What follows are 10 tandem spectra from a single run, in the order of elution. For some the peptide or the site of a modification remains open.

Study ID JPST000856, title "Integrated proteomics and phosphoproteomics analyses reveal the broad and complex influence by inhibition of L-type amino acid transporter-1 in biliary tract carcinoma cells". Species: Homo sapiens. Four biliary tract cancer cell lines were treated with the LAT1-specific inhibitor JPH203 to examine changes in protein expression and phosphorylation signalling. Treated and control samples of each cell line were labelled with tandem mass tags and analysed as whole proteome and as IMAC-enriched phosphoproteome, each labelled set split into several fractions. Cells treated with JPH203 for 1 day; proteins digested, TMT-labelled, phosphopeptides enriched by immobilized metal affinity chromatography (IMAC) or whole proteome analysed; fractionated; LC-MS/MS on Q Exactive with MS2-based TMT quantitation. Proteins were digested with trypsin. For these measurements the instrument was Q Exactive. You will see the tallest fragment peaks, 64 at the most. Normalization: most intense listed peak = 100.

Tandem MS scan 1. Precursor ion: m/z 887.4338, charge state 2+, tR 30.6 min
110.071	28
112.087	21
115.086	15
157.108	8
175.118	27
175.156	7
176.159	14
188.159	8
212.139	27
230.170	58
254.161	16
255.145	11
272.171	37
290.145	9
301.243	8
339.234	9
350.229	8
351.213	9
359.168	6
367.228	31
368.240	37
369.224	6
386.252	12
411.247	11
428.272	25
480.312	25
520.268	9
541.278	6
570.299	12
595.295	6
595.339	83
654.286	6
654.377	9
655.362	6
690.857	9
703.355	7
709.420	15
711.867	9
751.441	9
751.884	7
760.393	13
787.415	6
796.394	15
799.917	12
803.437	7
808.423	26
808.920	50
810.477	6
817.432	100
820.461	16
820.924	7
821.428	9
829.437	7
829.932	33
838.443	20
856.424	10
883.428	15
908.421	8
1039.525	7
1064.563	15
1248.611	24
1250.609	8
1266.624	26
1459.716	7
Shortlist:
1. (+229.16)-HLDRS(+79.97)PESDRPR (0.70)
2. (+229.16)-HLDRSPES(+79.97)DRPR (0.30)
The site of the modification is ambiguous.
Protein: RNA-binding protein 15 (RBM15, Q96T37); Residues: 652-663
Identified fragments, taking the likeliest candidate:
110.071	28	imm. H
112.087	21	imm. R-NH3
115.086	15	unassigned
157.108	8	y1-H2O
175.118	27	y1
175.156	7	unassigned
176.159	14	unassigned
188.159	8	unassigned
212.139	27	unassigned
230.170	58	intact tag
254.161	16	y2-H2O
255.145	11	y2-NH3
272.171	37	y2
290.145	9	unassigned
301.243	8	unassigned
339.234	9	a1
350.229	8	unassigned
351.213	9	unassigned
359.168	6	int. SDR
367.228	31	b1
368.240	37	unassigned
369.224	6	unassigned
386.252	12	unassigned
411.247	11	y3-NH3
428.272	25	y3
480.312	25	b2
520.268	9	unassigned
541.278	6	y9-H3PO4++
570.299	12	unassigned
595.295	6	unassigned
595.339	83	b3
654.286	6	unassigned
654.377	9	unassigned
655.362	6	unassigned
690.857	9	unassigned
703.355	7	unassigned
709.420	15	unassigned
711.867	9	unassigned
751.441	9	b4
751.884	7	unassigned
760.393	13	unassigned
787.415	6	unassigned
796.394	15	unassigned
799.917	12	unassigned
803.437	7	unassigned
808.423	26	unassigned
808.920	50	unassigned
810.477	6	unassigned
817.432	100	unassigned
820.461	16	b5-H3PO4
820.924	7	unassigned
821.428	9	unassigned
829.437	7	unassigned
829.932	33	unassigned
838.443	20	p-H3PO4++
856.424	10	y7
883.428	15	unassigned
908.421	8	unassigned
1039.525	7	unassigned
1064.563	15	unassigned
1248.611	24	b9-H3PO4
1250.609	8	unassigned
1266.624	26	unassigned
1459.716	7	unassigned

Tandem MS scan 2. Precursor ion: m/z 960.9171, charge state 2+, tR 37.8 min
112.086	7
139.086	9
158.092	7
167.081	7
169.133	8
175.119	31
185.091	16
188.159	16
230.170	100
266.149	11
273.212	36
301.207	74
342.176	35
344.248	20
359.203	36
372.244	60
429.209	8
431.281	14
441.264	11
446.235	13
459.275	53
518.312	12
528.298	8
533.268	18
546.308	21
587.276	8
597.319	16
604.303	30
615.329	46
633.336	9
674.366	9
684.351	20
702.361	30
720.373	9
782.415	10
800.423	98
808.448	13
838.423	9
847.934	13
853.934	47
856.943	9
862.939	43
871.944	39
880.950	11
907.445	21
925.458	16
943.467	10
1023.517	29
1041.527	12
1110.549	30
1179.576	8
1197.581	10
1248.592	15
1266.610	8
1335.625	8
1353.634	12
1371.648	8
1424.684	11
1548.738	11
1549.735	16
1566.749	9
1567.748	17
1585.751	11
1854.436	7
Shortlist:
1. (+229.16)-AASSSS(+79.97)PGS(+79.97)PVASSPSR (0.60)
2. (+229.16)-AASSS(+79.97)SPGS(+79.97)PVASSPSR (0.35)
The site of the modification is ambiguous.
Protein: Golgi-specific brefeldin A-resistance guanine nucleotide exchange factor 1 (GBF1, Q92538); Residues: 1777-1793
Identified fragments, taking the likeliest candidate:
112.086	7	imm. R-NH3
139.086	9	unassigned
158.092	7	y1-NH3
167.081	7	int. SP-H2O
169.133	8	unassigned
175.119	31	y1
185.091	16	int. SP
188.159	16	unassigned
230.170	100	intact tag
266.149	11	unassigned
273.212	36	a1
301.207	74	b1
342.176	35	y3-NH3
344.248	20	a2
359.203	36	y3
372.244	60	b2
429.209	8	y4-NH3
431.281	14	a3
441.264	11	b3-H2O
446.235	13	y4
459.275	53	b3
518.312	12	a4
528.298	8	b4-H2O
533.268	18	y5
546.308	21	b4
587.276	8	y6-NH3
597.319	16	unassigned
604.303	30	y6
615.329	46	b5-H2O
633.336	9	b5
674.366	9	unassigned
684.351	20	unassigned
702.361	30	b6-H3PO4
720.373	9	unassigned
782.415	10	y8-H2O
800.423	98	y8
808.448	13	unassigned
838.423	9	unassigned
847.934	13	unassigned
853.934	47	unassigned
856.943	9	unassigned
862.939	43	unassigned
871.944	39	unassigned
880.950	11	unassigned
907.445	21	unassigned
925.458	16	unassigned
943.467	10	unassigned
1023.517	29	y11-H3PO4
1041.527	12	unassigned
1110.549	30	unassigned
1179.576	8	unassigned
1197.581	10	unassigned
1248.592	15	unassigned
1266.610	8	unassigned
1335.625	8	unassigned
1353.634	12	unassigned
1371.648	8	unassigned
1424.684	11	unassigned
1548.738	11	unassigned
1549.735	16	unassigned
1566.749	9	unassigned
1567.748	17	unassigned
1585.751	11	unassigned
1854.436	7	unassigned

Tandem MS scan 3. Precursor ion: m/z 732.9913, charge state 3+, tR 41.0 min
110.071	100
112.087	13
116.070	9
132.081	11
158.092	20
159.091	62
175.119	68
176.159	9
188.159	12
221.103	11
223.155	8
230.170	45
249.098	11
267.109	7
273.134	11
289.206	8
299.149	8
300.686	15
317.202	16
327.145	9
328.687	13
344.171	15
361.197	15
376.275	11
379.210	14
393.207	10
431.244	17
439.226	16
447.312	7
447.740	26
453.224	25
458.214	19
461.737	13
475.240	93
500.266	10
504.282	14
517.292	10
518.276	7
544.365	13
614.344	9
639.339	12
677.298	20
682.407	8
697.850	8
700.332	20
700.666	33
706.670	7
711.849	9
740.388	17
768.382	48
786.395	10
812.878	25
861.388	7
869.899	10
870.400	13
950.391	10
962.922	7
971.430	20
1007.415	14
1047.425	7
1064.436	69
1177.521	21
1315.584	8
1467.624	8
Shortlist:
1. (+229.16)-SNS(+79.97)REHLGGGSESDNWR (0.98)
Precursor error: -1.3 ppm; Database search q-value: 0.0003; Protein: Protein bicaudal C homolog 1 (BICC1, Q9H694); Residues: 801-817; Order taken from the database: S3-H6, G10-E12, S13-D14
Identified fragments:
110.071	100	imm. H
112.087	13	imm. R-NH3
116.070	9	unassigned
132.081	11	unassigned
158.092	20	y1-NH3
159.091	62	imm. W
175.119	68	y1
176.159	9	unassigned
188.159	12	unassigned
221.103	11	unassigned
223.155	8	unassigned
230.170	45	intact tag
249.098	11	int. EH-H2O
267.109	7	int. EH
273.134	11	unassigned
289.206	8	a1
299.149	8	unassigned
300.686	15	unassigned
317.202	16	b1
327.145	9	unassigned
328.687	13	b4-H3PO4++
344.171	15	y2-NH3
361.197	15	y2
376.275	11	unassigned
379.210	14	unassigned
393.207	10	b5-H3PO4++
431.244	17	b2
439.226	16	unassigned
447.312	7	unassigned
447.740	26	unassigned
453.224	25	unassigned
458.214	19	y3-NH3
461.737	13	b6-H3PO4++
475.240	93	y3
500.266	10	b3-H3PO4
504.282	14	unassigned
517.292	10	unassigned
518.276	7	b7-H3PO4++
544.365	13	unassigned
614.344	9	unassigned
639.339	12	unassigned
677.298	20	y5
682.407	8	unassigned
697.850	8	unassigned
700.332	20	p-H3PO4+++
700.666	33	p-H3PO4+++ M+1
706.670	7	unassigned
711.849	9	b12-H3PO4++
740.388	17	unassigned
768.382	48	unassigned
786.395	10	unassigned
812.878	25	b14-H3PO4++
861.388	7	unassigned
869.899	10	b15-H3PO4++
870.400	13	b15-H3PO4++ M+1
950.391	10	y8
962.922	7	unassigned
971.430	20	unassigned
1007.415	14	y9
1047.425	7	unassigned
1064.436	69	y10
1177.521	21	y11
1315.584	8	unassigned
1467.624	8	unassigned

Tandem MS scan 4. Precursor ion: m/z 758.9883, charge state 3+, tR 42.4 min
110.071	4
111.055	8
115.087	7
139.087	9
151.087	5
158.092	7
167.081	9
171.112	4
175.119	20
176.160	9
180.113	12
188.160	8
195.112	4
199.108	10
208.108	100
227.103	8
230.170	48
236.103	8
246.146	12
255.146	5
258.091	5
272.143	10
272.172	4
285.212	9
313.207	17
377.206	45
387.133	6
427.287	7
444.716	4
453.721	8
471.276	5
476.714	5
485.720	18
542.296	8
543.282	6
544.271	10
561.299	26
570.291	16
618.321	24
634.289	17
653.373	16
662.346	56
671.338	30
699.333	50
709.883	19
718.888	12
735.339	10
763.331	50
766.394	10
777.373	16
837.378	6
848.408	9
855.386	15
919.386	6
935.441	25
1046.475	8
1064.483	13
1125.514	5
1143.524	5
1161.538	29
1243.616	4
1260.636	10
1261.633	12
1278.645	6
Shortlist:
1. (+229.16)-M(+15.99)PC(+57.02)ESS(+79.97)PPESADTPTSTR (0.85)
2. (+229.16)-M(+15.99)PC(+57.02)ES(+79.97)SPPESADTPTSTR (0.15)
The site of the modification is ambiguous.
Precursor error: +2.0 ppm; Protein: Proliferation marker protein Ki-67 (MKI67, P46013); Residues: 1371-1388; Order taken from the database: P2-C3, S5-P7, P14-T17
Identified fragments, taking the likeliest candidate:
110.071	4	unassigned
111.055	8	unassigned
115.087	7	unassigned
139.087	9	unassigned
151.087	5	unassigned
158.092	7	y1-NH3
167.081	9	unassigned
171.112	4	unassigned
175.119	20	y1
176.160	9	unassigned
180.113	12	unassigned
188.160	8	unassigned
195.112	4	unassigned
199.108	10	unassigned
208.108	100	unassigned
227.103	8	unassigned
230.170	48	intact tag
236.103	8	unassigned
246.146	12	unassigned
255.146	5	unassigned
258.091	5	unassigned
272.143	10	unassigned
272.172	4	unassigned
285.212	9	unassigned
313.207	17	unassigned
377.206	45	b1
387.133	6	int. PC(+57.02)E
427.287	7	unassigned
444.716	4	unassigned
453.721	8	unassigned
471.276	5	unassigned
476.714	5	unassigned
485.720	18	unassigned
542.296	8	unassigned
543.282	6	unassigned
544.271	10	y5-NH3
561.299	26	y5
570.291	16	b3-CH4SO
618.321	24	unassigned
634.289	17	b3
653.373	16	unassigned
662.346	56	y6
671.338	30	unassigned
699.333	50	b4-CH4SO
709.883	19	unassigned
718.888	12	unassigned
735.339	10	a4
763.331	50	b4
766.394	10	unassigned
777.373	16	y7
837.378	6	unassigned
848.408	9	y8
855.386	15	unassigned
919.386	6	b6-H3PO4
935.441	25	y9
1046.475	8	y10-H2O
1064.483	13	y10
1125.514	5	unassigned
1143.524	5	y11-H2O
1161.538	29	y11
1243.616	4	unassigned
1260.636	10	unassigned
1261.633	12	unassigned
1278.645	6	unassigned

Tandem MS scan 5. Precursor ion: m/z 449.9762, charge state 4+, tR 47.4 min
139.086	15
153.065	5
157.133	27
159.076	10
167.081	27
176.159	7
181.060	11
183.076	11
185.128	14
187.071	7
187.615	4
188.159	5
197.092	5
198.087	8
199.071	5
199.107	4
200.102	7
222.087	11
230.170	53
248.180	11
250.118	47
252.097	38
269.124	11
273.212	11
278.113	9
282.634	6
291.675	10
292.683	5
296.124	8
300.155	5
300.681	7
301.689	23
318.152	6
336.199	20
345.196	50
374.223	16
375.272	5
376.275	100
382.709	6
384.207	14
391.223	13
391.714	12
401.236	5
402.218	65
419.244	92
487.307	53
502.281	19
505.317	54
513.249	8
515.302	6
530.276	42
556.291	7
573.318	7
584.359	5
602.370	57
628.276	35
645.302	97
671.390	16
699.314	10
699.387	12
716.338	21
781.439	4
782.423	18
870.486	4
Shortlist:
1. (+229.16)-DGQDAIAQS(+79.97)PEK(+229.16) (0.99)
Precursor error: -0.1 ppm; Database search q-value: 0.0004; Protein: SAFB-like transcription modulator (SLTM, Q9NWH9); Residues: 281-292; Order taken from the database: I6-S9
Identified fragments:
139.086	15	unassigned
153.065	5	unassigned
157.133	27	int. AI-CO
159.076	10	int. DA-CO
167.081	27	unassigned
176.159	7	unassigned
181.060	11	unassigned
183.076	11	unassigned
185.128	14	int. AI
187.071	7	int. DA
187.615	4	unassigned
188.159	5	unassigned
197.092	5	unassigned
198.087	8	unassigned
199.071	5	unassigned
199.107	4	unassigned
200.102	7	int. AQ
222.087	11	unassigned
230.170	53	intact tag
248.180	11	unassigned
250.118	47	unassigned
252.097	38	unassigned
269.124	11	unassigned
273.212	11	unassigned
278.113	9	unassigned
282.634	6	unassigned
291.675	10	unassigned
292.683	5	y3-H2O++
296.124	8	unassigned
300.155	5	int. DAI
300.681	7	unassigned
301.689	23	y3++
318.152	6	unassigned
336.199	20	y4-H3PO4++
345.196	50	b1
374.223	16	a2
375.272	5	unassigned
376.275	100	y1
382.709	6	unassigned
384.207	14	b2-H2O
391.223	13	unassigned
391.714	12	unassigned
401.236	5	unassigned
402.218	65	b2
419.244	92	unassigned
487.307	53	y2-H2O
502.281	19	a3
505.317	54	y2
513.249	8	b3-NH3
515.302	6	unassigned
530.276	42	b3
556.291	7	unassigned
573.318	7	unassigned
584.359	5	y3-H2O
602.370	57	y3
628.276	35	b4-NH3
645.302	97	b4
671.390	16	y4-H3PO4
699.314	10	b5-NH3
699.387	12	unassigned
716.338	21	b5
781.439	4	unassigned
782.423	18	unassigned
870.486	4	y6-H3PO4

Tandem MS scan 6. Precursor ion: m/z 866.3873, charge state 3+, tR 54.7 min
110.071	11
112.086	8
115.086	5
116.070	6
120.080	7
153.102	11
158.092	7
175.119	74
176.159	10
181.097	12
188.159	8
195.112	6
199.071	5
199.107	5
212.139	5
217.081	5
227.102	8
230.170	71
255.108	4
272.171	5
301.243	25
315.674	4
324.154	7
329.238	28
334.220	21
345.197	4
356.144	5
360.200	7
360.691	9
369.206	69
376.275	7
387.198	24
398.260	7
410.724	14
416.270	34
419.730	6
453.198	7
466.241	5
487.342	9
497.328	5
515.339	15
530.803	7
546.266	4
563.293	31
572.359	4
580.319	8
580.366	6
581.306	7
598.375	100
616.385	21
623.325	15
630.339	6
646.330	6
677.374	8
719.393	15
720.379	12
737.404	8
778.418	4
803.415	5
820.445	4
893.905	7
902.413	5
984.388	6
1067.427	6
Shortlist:
1. (+229.16)-VSVTPPEES(+79.97)QNSDT(+79.97)PPRPDR (0.35)
2. (+229.16)-VSVTPPEESQNS(+79.97)DT(+79.97)PPRPDR (0.35)
3. (+229.16)-VSVT(+79.97)PPEESQNSDT(+79.97)PPRPDR (0.20)
The site of the modification is ambiguous.
Protein: Tyrosine-protein phosphatase non-receptor type 12 (PTPN12, Q05209); Residues: 506-525
Identified fragments, taking the likeliest candidate:
110.071	11	unassigned
112.086	8	imm. R-NH3
115.086	5	unassigned
116.070	6	unassigned
120.080	7	unassigned
153.102	11	unassigned
158.092	7	y1-NH3
175.119	74	y1
176.159	10	unassigned
181.097	12	int. TP-H2O
188.159	8	unassigned
195.112	6	int. PP
199.071	5	unassigned
199.107	5	int. TP
212.139	5	unassigned
217.081	5	unassigned
227.102	8	int. PE
230.170	71	intact tag
255.108	4	unassigned
272.171	5	unassigned
301.243	25	a1
315.674	4	unassigned
324.154	7	int. PPE
329.238	28	b1
334.220	21	unassigned
345.197	4	unassigned
356.144	5	int. PEE
360.200	7	y6-H2O++
360.691	9	y6-NH3++
369.206	69	y6++
376.275	7	unassigned
387.198	24	y3
398.260	7	b2-H2O
410.724	14	y7-H3PO4++
416.270	34	b2
419.730	6	unassigned
453.198	7	int. PPEE
466.241	5	int. PRPD
487.342	9	a3
497.328	5	b3-H2O
515.339	15	b3
530.803	7	unassigned
546.266	4	unassigned
563.293	31	int. PPRPD
572.359	4	unassigned
580.319	8	unassigned
580.366	6	unassigned
581.306	7	unassigned
598.375	100	b4-H2O
616.385	21	b4
623.325	15	y5-NH3
630.339	6	unassigned
646.330	6	unassigned
677.374	8	unassigned
719.393	15	y6-H2O
720.379	12	y6-NH3
737.404	8	y6
778.418	4	unassigned
803.415	5	unassigned
820.445	4	y7-H3PO4
893.905	7	unassigned
902.413	5	unassigned
984.388	6	unassigned
1067.427	6	unassigned

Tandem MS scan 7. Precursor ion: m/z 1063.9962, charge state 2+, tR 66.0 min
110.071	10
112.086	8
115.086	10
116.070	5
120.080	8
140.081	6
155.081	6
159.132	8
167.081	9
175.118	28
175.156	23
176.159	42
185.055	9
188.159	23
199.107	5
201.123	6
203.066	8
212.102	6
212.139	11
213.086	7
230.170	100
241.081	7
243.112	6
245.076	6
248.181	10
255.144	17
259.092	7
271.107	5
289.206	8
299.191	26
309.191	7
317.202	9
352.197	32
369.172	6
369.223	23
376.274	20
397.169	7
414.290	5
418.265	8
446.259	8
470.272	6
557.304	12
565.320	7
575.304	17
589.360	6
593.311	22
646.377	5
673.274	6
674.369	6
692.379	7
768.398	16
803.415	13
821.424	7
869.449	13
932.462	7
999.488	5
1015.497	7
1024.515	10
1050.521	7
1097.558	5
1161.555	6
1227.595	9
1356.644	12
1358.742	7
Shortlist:
1. (+229.16)-S(+79.97)FEVEEVETPNSTPPR (0.99)
Precursor error: +0.3 ppm; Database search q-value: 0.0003; Protein: Septin-9 (SEPTIN9, Q9UHD8); Residues: 30-45; Order taken from the database: F2-E3, V4-E6, V7-E8, P10-N11
Identified fragments:
110.071	10	unassigned
112.086	8	imm. R-NH3
115.086	10	unassigned
116.070	5	unassigned
120.080	8	imm. F
140.081	6	unassigned
155.081	6	unassigned
159.132	8	unassigned
167.081	9	unassigned
175.118	28	y1
175.156	23	unassigned
176.159	42	unassigned
185.055	9	unassigned
188.159	23	unassigned
199.107	5	unassigned
201.123	6	unassigned
203.066	8	unassigned
212.102	6	unassigned
212.139	11	unassigned
213.086	7	unassigned
230.170	100	intact tag
241.081	7	unassigned
243.112	6	unassigned
245.076	6	unassigned
248.181	10	unassigned
255.144	17	y2-NH3
259.092	7	unassigned
271.107	5	unassigned
289.206	8	unassigned
299.191	26	unassigned
309.191	7	unassigned
317.202	9	unassigned
352.197	32	y3-NH3
369.172	6	a1
369.223	23	y3
376.274	20	unassigned
397.169	7	b1
414.290	5	unassigned
418.265	8	unassigned
446.259	8	b2-H3PO4
470.272	6	y4
557.304	12	y5
565.320	7	unassigned
575.304	17	b3-H3PO4
589.360	6	unassigned
593.311	22	unassigned
646.377	5	unassigned
673.274	6	b3
674.369	6	b4-H3PO4
692.379	7	unassigned
768.398	16	y7
803.415	13	b5-H3PO4
821.424	7	unassigned
869.449	13	y8
932.462	7	b6-H3PO4
999.488	5	unassigned
1015.497	7	unassigned
1024.515	10	unassigned
1050.521	7	unassigned
1097.558	5	y10
1161.555	6	unassigned
1227.595	9	unassigned
1356.644	12	unassigned
1358.742	7	unassigned

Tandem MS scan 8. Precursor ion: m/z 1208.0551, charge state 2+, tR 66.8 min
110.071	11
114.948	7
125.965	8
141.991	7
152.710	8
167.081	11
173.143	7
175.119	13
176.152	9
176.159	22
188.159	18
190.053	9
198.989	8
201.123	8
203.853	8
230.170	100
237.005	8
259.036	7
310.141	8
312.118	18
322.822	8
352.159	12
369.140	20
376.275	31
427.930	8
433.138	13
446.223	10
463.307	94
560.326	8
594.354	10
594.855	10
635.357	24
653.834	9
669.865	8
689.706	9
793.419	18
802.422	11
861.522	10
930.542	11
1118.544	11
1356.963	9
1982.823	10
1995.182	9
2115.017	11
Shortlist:
1. (+42.01)-M(+15.99)EGGLADGEPDRTS(+79.97)LLGDSK(+229.16) (0.65)
2. (+42.01)-M(+15.99)EGGLADGEPDRT(+79.97)SLLGDSK(+229.16) (0.20)
The site of the modification is ambiguous.
Protein: Oxysterol-binding protein-related protein 8 (OSBPL8, Q9BZF1); Residues: 1-20
Identified fragments, taking the likeliest candidate:
110.071	11	unassigned
114.948	7	unassigned
125.965	8	unassigned
141.991	7	unassigned
152.710	8	unassigned
167.081	11	unassigned
173.143	7	unassigned
175.119	13	unassigned
176.152	9	unassigned
176.159	22	unassigned
188.159	18	unassigned
190.053	9	b1
198.989	8	unassigned
201.123	8	unassigned
203.853	8	unassigned
230.170	100	intact tag
237.005	8	unassigned
259.036	7	unassigned
310.141	8	unassigned
312.118	18	b3-CH4SO
322.822	8	unassigned
352.159	12	unassigned
369.140	20	b4-CH4SO
376.275	31	y1
427.930	8	unassigned
433.138	13	b4
446.223	10	unassigned
463.307	94	y2
560.326	8	y3-H2O
594.354	10	unassigned
594.855	10	unassigned
635.357	24	y4
653.834	9	unassigned
669.865	8	unassigned
689.706	9	unassigned
793.419	18	y13-H3PO4++
802.422	11	unassigned
861.522	10	y6
930.542	11	y7-H3PO4
1118.544	11	unassigned
1356.963	9	unassigned
1982.823	10	unassigned
1995.182	9	unassigned
2115.017	11	unassigned

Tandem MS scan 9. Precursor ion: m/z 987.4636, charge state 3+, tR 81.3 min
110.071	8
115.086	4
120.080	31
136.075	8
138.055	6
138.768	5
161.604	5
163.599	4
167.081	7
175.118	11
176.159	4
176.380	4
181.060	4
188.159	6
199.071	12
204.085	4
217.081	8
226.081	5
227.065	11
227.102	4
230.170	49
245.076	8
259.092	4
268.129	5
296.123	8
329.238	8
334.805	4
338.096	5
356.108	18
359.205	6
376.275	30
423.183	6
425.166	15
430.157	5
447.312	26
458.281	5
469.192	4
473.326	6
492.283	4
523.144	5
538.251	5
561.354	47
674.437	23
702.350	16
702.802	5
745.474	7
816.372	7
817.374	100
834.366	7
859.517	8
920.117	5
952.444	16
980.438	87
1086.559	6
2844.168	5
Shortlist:
1. (+229.16)-VEEDDYPS(+79.97)EELLEDENAINAK(+229.16) (0.99)
Precursor error: +2.0 ppm; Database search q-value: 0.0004; Protein: Transport and Golgi organization protein 1 homolog (MIA3, Q5JRA6); Residues: 720-740; Order taken from the database: E3-D4, P7-E15
Identified fragments:
110.071	8	unassigned
115.086	4	unassigned
120.080	31	unassigned
136.075	8	imm. Y
138.055	6	unassigned
138.768	5	unassigned
161.604	5	unassigned
163.599	4	unassigned
167.081	7	unassigned
175.118	11	unassigned
176.159	4	unassigned
176.380	4	unassigned
181.060	4	unassigned
188.159	6	unassigned
199.071	12	unassigned
204.085	4	unassigned
217.081	8	int. ED-CO
226.081	5	unassigned
227.065	11	int. ED-H2O
227.102	4	unassigned
230.170	49	intact tag
245.076	8	int. ED
259.092	4	int. EE
268.129	5	unassigned
296.123	8	unassigned
329.238	8	b1
334.805	4	unassigned
338.096	5	unassigned
356.108	18	unassigned
359.205	6	unassigned
376.275	30	y1
423.183	6	unassigned
425.166	15	unassigned
430.157	5	int. DENA
447.312	26	y2
458.281	5	b2
469.192	4	unassigned
473.326	6	unassigned
492.283	4	unassigned
523.144	5	int. PS(+79.97)EE
538.251	5	unassigned
561.354	47	y3
674.437	23	y4
702.350	16	b4
702.802	5	unassigned
745.474	7	y5
816.372	7	unassigned
817.374	100	b5
834.366	7	unassigned
859.517	8	y6
920.117	5	unassigned
952.444	16	a6
980.438	87	b6
1086.559	6	y8-NH3
2844.168	5	unassigned

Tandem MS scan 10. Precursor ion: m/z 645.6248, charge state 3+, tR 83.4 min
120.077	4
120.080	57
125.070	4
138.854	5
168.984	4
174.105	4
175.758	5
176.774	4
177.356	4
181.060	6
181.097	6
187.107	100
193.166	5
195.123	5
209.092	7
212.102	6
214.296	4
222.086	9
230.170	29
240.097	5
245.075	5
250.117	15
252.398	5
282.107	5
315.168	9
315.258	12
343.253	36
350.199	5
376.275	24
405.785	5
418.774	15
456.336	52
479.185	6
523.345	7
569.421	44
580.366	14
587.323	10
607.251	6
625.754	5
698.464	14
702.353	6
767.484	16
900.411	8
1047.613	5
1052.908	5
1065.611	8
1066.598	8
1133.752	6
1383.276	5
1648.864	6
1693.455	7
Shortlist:
1. (+229.16)-LIIES(+79.97)PSNTSS(+79.97)TEPA (0.25)
2. (+229.16)-LIIES(+79.97)PSNTS(+79.97)STEPA (0.25)
3. (+229.16)-LIIES(+79.97)PSNTSST(+79.97)EPA (0.20)
4. (+229.16)-LIIES(+79.97)PSNT(+79.97)SSTEPA (0.15)
5. another sequence or form (0.15)
The site of the modification is ambiguous.
Identified fragments, taking the likeliest candidate:
120.077	4	unassigned
120.080	57	unassigned
125.070	4	unassigned
138.854	5	unassigned
168.984	4	unassigned
174.105	4	unassigned
175.758	5	unassigned
176.774	4	unassigned
177.356	4	unassigned
181.060	6	unassigned
181.097	6	unassigned
187.107	100	y2
193.166	5	unassigned
195.123	5	unassigned
209.092	7	unassigned
212.102	6	unassigned
214.296	4	unassigned
222.086	9	unassigned
230.170	29	intact tag
240.097	5	unassigned
245.075	5	unassigned
250.117	15	unassigned
252.398	5	unassigned
282.107	5	unassigned
315.168	9	unassigned
315.258	12	a1
343.253	36	b1
350.199	5	unassigned
376.275	24	unassigned
405.785	5	unassigned
418.774	15	unassigned
456.336	52	b2
479.185	6	unassigned
523.345	7	unassigned
569.421	44	b3
580.366	14	unassigned
587.323	10	unassigned
607.251	6	unassigned
625.754	5	unassigned
698.464	14	b4
702.353	6	unassigned
767.484	16	b5-H3PO4
900.411	8	unassigned
1047.613	5	unassigned
1052.908	5	unassigned
1065.611	8	b8-H3PO4
1066.598	8	unassigned
1133.752	6	unassigned
1383.276	5	unassigned
1648.864	6	unassigned
1693.455	7	unassigned